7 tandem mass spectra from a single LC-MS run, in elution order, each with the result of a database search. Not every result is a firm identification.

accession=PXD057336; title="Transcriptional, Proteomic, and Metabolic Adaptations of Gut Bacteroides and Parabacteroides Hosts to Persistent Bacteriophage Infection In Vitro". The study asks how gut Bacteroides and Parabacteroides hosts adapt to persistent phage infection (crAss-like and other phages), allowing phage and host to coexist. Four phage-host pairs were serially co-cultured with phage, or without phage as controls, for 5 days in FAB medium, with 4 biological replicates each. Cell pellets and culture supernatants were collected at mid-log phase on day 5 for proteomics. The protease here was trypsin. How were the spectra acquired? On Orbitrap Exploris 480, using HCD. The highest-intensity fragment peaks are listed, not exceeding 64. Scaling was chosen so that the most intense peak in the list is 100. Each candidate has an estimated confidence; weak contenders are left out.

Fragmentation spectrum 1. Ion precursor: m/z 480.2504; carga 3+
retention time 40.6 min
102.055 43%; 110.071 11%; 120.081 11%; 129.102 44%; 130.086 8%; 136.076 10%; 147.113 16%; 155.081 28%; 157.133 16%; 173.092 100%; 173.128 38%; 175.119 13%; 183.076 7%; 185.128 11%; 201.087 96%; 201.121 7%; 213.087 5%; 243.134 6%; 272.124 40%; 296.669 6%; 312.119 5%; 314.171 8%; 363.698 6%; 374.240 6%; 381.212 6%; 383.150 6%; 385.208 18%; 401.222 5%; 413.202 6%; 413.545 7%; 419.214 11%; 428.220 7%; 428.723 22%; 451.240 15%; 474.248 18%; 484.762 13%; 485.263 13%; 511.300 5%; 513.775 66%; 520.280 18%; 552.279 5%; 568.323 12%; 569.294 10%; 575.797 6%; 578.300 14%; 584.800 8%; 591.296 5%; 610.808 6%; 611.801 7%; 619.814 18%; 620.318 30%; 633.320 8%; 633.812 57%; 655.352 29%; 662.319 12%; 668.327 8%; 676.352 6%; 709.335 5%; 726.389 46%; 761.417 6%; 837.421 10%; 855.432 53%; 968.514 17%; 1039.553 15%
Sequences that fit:
#1 SIT(-h2o)EGLGAGNRPER (prob. 60%)
#2 SITE(-h2o)GLGAGNRPER (prob. 25%)
Neutral mass: 1437.729 Da
Interpreted peaks (first sequence):
102.055 43% (E immonium); 110.071 11% (?); 120.081 11% (?); 129.102 44% (?); 130.086 8% (?); 136.076 10% (?); 147.113 16% (?); 155.081 28% (?); 157.133 16% (?); 173.092 100% (?); 173.128 38% (a2); 175.119 13% (y1); 183.076 7% (?); 185.128 11% (?); 201.087 96% (?); 201.121 7% (b2); 213.087 5% (?); 243.134 6% (?); 272.124 40% (?); 296.669 6% (?); 312.119 5% (?); 314.171 8% (?); 363.698 6% (?); 374.240 6% (?); 381.212 6% (?); 383.150 6% (?); 385.208 18% (a4); 401.222 5% (?); 413.202 6% (b4); 413.545 7% (y12+++); 419.214 11% (?); 428.220 7% (?); 428.723 22% (y8++); 451.240 15% (y13+++); 474.248 18% (precursor-H2O+++); 484.762 13% (?); 485.263 13% (y9++); 511.300 5% (?); 513.775 66% (y10++); 520.280 18% (?); 552.279 5% (?); 568.323 12% (?); 569.294 10% (y11-H2O++); 575.797 6% (?); 578.300 14% (y11++); 584.800 8% (?); 591.296 5% (?); 610.808 6% (y12-H2O++); 611.801 7% (?); 619.814 18% (y12++); 620.318 30% (?); 633.320 8% (?); 633.812 57% (?); 655.352 29% (?); 662.319 12% (?); 668.327 8% (?); 676.352 6% (y13++); 709.335 5% (?); 726.389 46% (?); 761.417 6% (?); 837.421 10% (?); 855.432 53% (?); 968.514 17% (?); 1039.553 15% (?)

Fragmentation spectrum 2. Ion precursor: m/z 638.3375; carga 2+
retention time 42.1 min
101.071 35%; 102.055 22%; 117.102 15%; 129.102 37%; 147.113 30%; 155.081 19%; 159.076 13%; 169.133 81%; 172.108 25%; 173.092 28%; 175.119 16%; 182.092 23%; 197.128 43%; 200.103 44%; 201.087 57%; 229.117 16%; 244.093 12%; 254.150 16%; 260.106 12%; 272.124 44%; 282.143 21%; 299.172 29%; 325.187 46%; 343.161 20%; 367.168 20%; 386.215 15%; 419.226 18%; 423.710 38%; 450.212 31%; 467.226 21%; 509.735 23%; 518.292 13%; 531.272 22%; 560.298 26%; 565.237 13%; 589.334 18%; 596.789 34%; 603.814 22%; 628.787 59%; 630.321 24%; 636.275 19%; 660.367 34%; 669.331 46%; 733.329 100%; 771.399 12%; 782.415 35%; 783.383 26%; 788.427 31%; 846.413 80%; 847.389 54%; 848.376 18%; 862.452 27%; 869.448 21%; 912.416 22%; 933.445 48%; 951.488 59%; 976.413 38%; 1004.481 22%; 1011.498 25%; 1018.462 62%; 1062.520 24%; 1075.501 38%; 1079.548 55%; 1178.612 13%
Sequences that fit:
#1 PVQYQAAVNSAK (prob. 99%)
Monoisotopic mass: 1274.6619 Da
Neutral mass: 1274.660 Da
Interpreted peaks:
101.071 35% (Q immonium); 102.055 22% (?); 117.102 15% (?); 129.102 37% (y1-H2O); 147.113 30% (y1); 155.081 19% (?); 159.076 13% (?); 169.133 81% (a2); 172.108 25% (?); 173.092 28% (?); 175.119 16% (?); 182.092 23% (?); 197.128 43% (b2); 200.103 44% (?); 201.087 57% (?); 229.117 16% (?); 244.093 12% (?); 254.150 16% (?); 260.106 12% (?); 272.124 44% (?); 282.143 21% (?); 299.172 29% (?); 325.187 46% (b3); 343.161 20% (?); 367.168 20% (?); 386.215 15% (?); 419.226 18% (y4); 423.710 38% (?); 450.212 31% (?); 467.226 21% (?); 509.735 23% (?); 518.292 13% (y5); 531.272 22% (y10-H2O++); 560.298 26% (?); 565.237 13% (?); 589.334 18% (y6); 596.789 34% (?); 603.814 22% (?); 628.787 59% (?); 630.321 24% (?); 636.275 19% (?); 660.367 34% (y7); 669.331 46% (b6-H2O); 733.329 100% (?); 771.399 12% (y8-NH3); 782.415 35% (?); 783.383 26% (?); 788.427 31% (y8); 846.413 80% (?); 847.389 54% (?); 848.376 18% (?); 862.452 27% (?); 869.448 21% (?); 912.416 22% (?); 933.445 48% (?); 951.488 59% (y9); 976.413 38% (?); 1004.481 22% (?); 1011.498 25% (?); 1018.462 62% (?); 1062.520 24% (y10-NH3); 1075.501 38% (?); 1079.548 55% (y10); 1178.612 13% (y11)

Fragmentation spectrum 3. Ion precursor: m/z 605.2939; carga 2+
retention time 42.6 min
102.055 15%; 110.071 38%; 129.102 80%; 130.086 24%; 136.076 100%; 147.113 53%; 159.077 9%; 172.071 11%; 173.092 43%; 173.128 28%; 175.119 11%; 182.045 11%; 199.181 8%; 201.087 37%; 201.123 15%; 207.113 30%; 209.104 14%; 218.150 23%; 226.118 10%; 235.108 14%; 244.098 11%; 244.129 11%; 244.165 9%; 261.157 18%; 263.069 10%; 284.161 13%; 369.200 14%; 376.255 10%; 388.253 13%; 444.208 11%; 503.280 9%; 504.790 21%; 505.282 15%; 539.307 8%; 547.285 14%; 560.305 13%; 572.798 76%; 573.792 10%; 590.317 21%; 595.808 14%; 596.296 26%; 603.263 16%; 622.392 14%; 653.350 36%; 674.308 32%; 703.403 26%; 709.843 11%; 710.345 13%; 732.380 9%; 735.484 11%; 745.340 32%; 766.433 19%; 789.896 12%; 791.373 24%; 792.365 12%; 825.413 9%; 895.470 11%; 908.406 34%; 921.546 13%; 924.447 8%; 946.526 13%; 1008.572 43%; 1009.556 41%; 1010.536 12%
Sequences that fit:
#1 TSIYAAGC(cam)PNR (prob. 75%)
Neutral mass: 1208.573 Da
Interpreted peaks:
102.055 15% (?); 110.071 38% (?); 129.102 80% (?); 130.086 24% (?); 136.076 100% (Y immonium); 147.113 53% (?); 159.077 9% (?); 172.071 11% (?); 173.092 43% (?); 173.128 28% (?); 175.119 11% (y1); 182.045 11% (?); 199.181 8% (?); 201.087 37% (?); 201.123 15% (?); 207.113 30% (?); 209.104 14% (?); 218.150 23% (?); 226.118 10% (?); 235.108 14% (?); 244.098 11% (?); 244.129 11% (?); 244.165 9% (?); 261.157 18% (?); 263.069 10% (?); 284.161 13% (b3-H2O); 369.200 14% (?); 376.255 10% (?); 388.253 13% (?); 444.208 11% (?); 503.280 9% (?); 504.790 21% (?); 505.282 15% (?); 539.307 8% (?); 547.285 14% (?); 560.305 13% (?); 572.798 76% (?); 573.792 10% (?); 590.317 21% (?); 595.808 14% (?); 596.296 26% (?); 603.263 16% (y5); 622.392 14% (?); 653.350 36% (?); 674.308 32% (y6); 703.403 26% (?); 709.843 11% (?); 710.345 13% (?); 732.380 9% (?); 735.484 11% (?); 745.340 32% (y7); 766.433 19% (?); 789.896 12% (?); 791.373 24% (?); 792.365 12% (?); 825.413 9% (?); 895.470 11% (?); 908.406 34% (y8); 921.546 13% (?); 924.447 8% (?); 946.526 13% (?); 1008.572 43% (?); 1009.556 41% (?); 1010.536 12% (?)

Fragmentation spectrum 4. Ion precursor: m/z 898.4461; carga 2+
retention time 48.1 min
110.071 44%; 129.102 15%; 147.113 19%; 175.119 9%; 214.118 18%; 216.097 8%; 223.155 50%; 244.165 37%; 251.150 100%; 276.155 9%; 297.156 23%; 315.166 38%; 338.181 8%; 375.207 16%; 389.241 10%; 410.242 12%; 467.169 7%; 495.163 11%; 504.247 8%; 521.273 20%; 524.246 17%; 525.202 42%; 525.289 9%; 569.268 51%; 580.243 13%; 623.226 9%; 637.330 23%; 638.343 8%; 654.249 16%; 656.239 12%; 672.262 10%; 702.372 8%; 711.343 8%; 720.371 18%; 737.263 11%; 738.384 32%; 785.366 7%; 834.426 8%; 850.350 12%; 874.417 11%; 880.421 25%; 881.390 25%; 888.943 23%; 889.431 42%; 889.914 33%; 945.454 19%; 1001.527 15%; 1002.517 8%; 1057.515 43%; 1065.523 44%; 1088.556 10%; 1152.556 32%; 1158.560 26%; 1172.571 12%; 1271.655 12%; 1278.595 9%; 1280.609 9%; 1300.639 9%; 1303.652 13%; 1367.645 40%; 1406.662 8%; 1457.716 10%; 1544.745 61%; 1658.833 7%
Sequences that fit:
#1 HLSGEITPEENAQLEK as its M+1 isotope (prob. 99%)
Monoisotopic mass: 1793.8796 Da
Neutral mass: 1794.878 Da (M+1 peak)
Interpreted peaks:
110.071 44% (H immonium); 129.102 15% (y1-H2O); 147.113 19% (y1); 175.119 9% (?); 214.118 18% (?); 216.097 8% (?); 223.155 50% (a2); 244.165 37% (?); 251.150 100% (b2); 276.155 9% (y2); 297.156 23% (?); 315.166 38% (?); 338.181 8% (b3); 375.207 16% (?); 389.241 10% (y3); 410.242 12% (?); 467.169 7% (?); 495.163 11% (?); 504.247 8% (?); 521.273 20% (?); 524.246 17% (b5); 525.202 42% (?); 525.289 9% (?); 569.268 51% (?); 580.243 13% (?); 623.226 9% (?); 637.330 23% (b6); 638.343 8% (?); 654.249 16% (?); 656.239 12% (?); 672.262 10% (?); 702.372 8% (y6); 711.343 8% (?); 720.371 18% (b7-H2O); 737.263 11% (?); 738.384 32% (b7); 785.366 7% (?); 834.426 8% (?); 850.350 12% (?); 874.417 11% (?); 880.421 25% (?); 881.390 25% (?); 888.943 23% (precursor-H2O++); 889.431 42% (precursor-NH3++); 889.914 33% (?); 945.454 19% (?); 1001.527 15% (?); 1002.517 8% (?); 1057.515 43% (y9); 1065.523 44% (?); 1088.556 10% (?); 1152.556 32% (?); 1158.560 26% (y10); 1172.571 12% (?); 1271.655 12% (y11); 1278.595 9% (b12); 1280.609 9% (?); 1300.639 9% (?); 1303.652 13% (?); 1367.645 40% (?); 1406.662 8% (b13); 1457.716 10% (y13); 1544.745 61% (y14); 1658.833 7% (?)

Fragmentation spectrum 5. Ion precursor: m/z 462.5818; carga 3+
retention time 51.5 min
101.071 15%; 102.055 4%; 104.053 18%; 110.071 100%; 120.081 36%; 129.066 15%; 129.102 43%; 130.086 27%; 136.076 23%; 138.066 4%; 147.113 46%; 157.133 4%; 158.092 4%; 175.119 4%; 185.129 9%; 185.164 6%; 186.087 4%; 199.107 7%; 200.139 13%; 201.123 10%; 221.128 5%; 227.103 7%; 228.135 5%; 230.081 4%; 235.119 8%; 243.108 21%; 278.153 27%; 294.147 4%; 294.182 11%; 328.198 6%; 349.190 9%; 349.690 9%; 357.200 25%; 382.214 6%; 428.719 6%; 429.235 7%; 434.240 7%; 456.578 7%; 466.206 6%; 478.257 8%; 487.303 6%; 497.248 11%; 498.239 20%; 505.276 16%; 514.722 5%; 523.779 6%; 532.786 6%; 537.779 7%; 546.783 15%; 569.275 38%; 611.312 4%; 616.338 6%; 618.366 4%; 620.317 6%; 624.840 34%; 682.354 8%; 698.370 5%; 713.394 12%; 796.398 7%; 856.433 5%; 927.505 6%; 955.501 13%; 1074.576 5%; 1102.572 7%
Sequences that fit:
#1 HPENYRPVVFK (prob. 99%)
Monoisotopic mass: 1384.7252 Da
Neutral mass: 1384.724 Da
Interpreted peaks:
101.071 15% (?); 102.055 4% (E immonium); 104.053 18% (?); 110.071 100% (H immonium); 120.081 36% (F immonium); 129.066 15% (?); 129.102 43% (y1-H2O); 130.086 27% (y1-NH3); 136.076 23% (Y immonium); 138.066 4% (?); 147.113 46% (y1); 157.133 4% (?); 158.092 4% (?); 175.119 4% (?); 185.129 9% (?); 185.164 6% (?); 186.087 4% (?); 199.107 7% (int(PE-CO)); 200.139 13% (?); 201.123 10% (?); 221.128 5% (?); 227.103 7% (int(PE)); 228.135 5% (?); 230.081 4% (?); 235.119 8% (b2); 243.108 21% (?); 278.153 27% (?); 294.147 4% (?); 294.182 11% (y2); 328.198 6% (?); 349.190 9% (?); 349.690 9% (?); 357.200 25% (?); 382.214 6% (?); 428.719 6% (?); 429.235 7% (?); 434.240 7% (?); 456.578 7% (precursor-H2O+++); 466.206 6% (?); 478.257 8% (?); 487.303 6% (?); 497.248 11% (b8++); 498.239 20% (?); 505.276 16% (?); 514.722 5% (?); 523.779 6% (?); 532.786 6% (?); 537.779 7% (b9-H2O++); 546.783 15% (b9++); 569.275 38% (?); 611.312 4% (b10-H2O++); 616.338 6% (?); 618.366 4% (?); 620.317 6% (b10++); 624.840 34% (y10++); 682.354 8% (?); 698.370 5% (?); 713.394 12% (?); 796.398 7% (?); 856.433 5% (?); 927.505 6% (?); 955.501 13% (?); 1074.576 5% (?); 1102.572 7% (?)

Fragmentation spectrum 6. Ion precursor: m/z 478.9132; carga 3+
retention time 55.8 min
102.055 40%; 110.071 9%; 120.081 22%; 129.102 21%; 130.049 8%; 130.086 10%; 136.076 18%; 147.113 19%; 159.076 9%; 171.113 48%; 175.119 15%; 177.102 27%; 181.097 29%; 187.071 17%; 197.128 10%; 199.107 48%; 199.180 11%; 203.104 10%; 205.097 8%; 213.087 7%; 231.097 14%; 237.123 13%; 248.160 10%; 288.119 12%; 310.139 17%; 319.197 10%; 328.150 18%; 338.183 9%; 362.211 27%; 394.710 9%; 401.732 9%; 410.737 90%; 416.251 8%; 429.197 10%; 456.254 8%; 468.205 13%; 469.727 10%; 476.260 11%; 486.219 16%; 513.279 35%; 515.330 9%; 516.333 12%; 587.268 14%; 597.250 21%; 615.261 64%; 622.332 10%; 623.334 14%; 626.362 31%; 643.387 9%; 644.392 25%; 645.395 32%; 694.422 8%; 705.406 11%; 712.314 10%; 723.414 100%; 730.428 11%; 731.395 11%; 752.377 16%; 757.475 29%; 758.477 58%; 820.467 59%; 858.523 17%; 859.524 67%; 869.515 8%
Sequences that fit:
#1 PTETGEPPLGHATK (prob. 99%)
Monoisotopic mass: 1433.7151 Da
Neutral mass: 1433.718 Da
Interpreted peaks:
102.055 40% (E immonium); 110.071 9% (H immonium); 120.081 22% (?); 129.102 21% (y1-H2O); 130.049 8% (?); 130.086 10% (y1-NH3); 136.076 18% (?); 147.113 19% (y1); 159.076 9% (int(TG)); 171.113 48% (a2); 175.119 15% (?); 177.102 27% (?); 181.097 29% (b2-H2O); 187.071 17% (int(GE)); 197.128 10% (?); 199.107 48% (b2); 199.180 11% (?); 203.104 10% (int(TE-CO)); 205.097 8% (?); 213.087 7% (int(TE-H2O)); 231.097 14% (int(TE)); 237.123 13% (?); 248.160 10% (y2); 288.119 12% (int(ETG)); 310.139 17% (b3-H2O); 319.197 10% (y3); 328.150 18% (b3); 338.183 9% (?); 362.211 27% (y7++); 394.710 9% (?); 401.732 9% (y8-H2O++); 410.737 90% (y8++); 416.251 8% (?); 429.197 10% (b4); 456.254 8% (y4); 468.205 13% (b5-H2O); 469.727 10% (?); 476.260 11% (int(PLGHA)); 486.219 16% (b5); 513.279 35% (y5); 515.330 9% (?); 516.333 12% (?); 587.268 14% (a6); 597.250 21% (b6-H2O); 615.261 64% (b6); 622.332 10% (?); 623.334 14% (?); 626.362 31% (y6); 643.387 9% (?); 644.392 25% (?); 645.395 32% (?); 694.422 8% (?); 705.406 11% (y7-H2O); 712.314 10% (b7); 723.414 100% (y7); 730.428 11% (?); 731.395 11% (?); 752.377 16% (?); 757.475 29% (?); 758.477 58% (?); 820.467 59% (y8); 858.523 17% (?); 859.524 67% (?); 869.515 8% (?)

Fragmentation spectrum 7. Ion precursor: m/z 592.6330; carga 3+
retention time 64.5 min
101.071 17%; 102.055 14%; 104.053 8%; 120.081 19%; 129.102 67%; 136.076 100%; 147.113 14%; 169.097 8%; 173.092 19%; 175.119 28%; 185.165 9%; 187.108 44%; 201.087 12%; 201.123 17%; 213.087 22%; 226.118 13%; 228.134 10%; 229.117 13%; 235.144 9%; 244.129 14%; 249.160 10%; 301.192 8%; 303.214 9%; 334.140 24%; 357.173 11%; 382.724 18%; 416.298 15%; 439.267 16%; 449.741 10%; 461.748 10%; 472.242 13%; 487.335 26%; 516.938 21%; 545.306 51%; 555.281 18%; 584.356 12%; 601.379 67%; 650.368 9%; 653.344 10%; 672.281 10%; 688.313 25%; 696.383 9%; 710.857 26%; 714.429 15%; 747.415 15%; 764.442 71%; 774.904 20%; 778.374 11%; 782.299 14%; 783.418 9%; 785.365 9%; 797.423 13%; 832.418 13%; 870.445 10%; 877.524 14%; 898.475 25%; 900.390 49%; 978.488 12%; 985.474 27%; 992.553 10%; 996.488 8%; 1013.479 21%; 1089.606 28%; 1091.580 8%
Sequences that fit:
#1 DVQNVELSLAD(-h2o)GDYKK (prob. 15%)
#2 DVQNVELSLADGD(-h2o)YKK (prob. 15%)
Neutral mass: 1774.877 Da
Interpreted peaks (first sequence):
101.071 17% (Q immonium); 102.055 14% (E immonium); 104.053 8% (?); 120.081 19% (?); 129.102 67% (y1-H2O); 136.076 100% (Y immonium); 147.113 14% (y1); 169.097 8% (?); 173.092 19% (?); 175.119 28% (?); 185.165 9% (?); 187.108 44% (a2); 201.087 12% (?); 201.123 17% (?); 213.087 22% (?); 226.118 13% (?); 228.134 10% (?); 229.117 13% (?); 235.144 9% (?); 244.129 14% (?); 249.160 10% (?); 301.192 8% (?); 303.214 9% (?); 334.140 24% (?); 357.173 11% (?); 382.724 18% (?); 416.298 15% (?); 439.267 16% (?); 449.741 10% (?); 461.748 10% (?); 472.242 13% (?); 487.335 26% (?); 516.938 21% (?); 545.306 51% (?); 555.281 18% (?); 584.356 12% (?); 601.379 67% (?); 650.368 9% (?); 653.344 10% (?); 672.281 10% (?); 688.313 25% (?); 696.383 9% (?); 710.857 26% (?); 714.429 15% (?); 747.415 15% (?); 764.442 71% (?); 774.904 20% (?); 778.374 11% (y7); 782.299 14% (?); 783.418 9% (?); 785.365 9% (?); 797.423 13% (?); 832.418 13% (?); 870.445 10% (?); 877.524 14% (?); 898.475 25% (?); 900.390 49% (?); 978.488 12% (y9); 985.474 27% (?); 992.553 10% (?); 996.488 8% (?); 1013.479 21% (?); 1089.606 28% (?); 1091.580 8% (y10)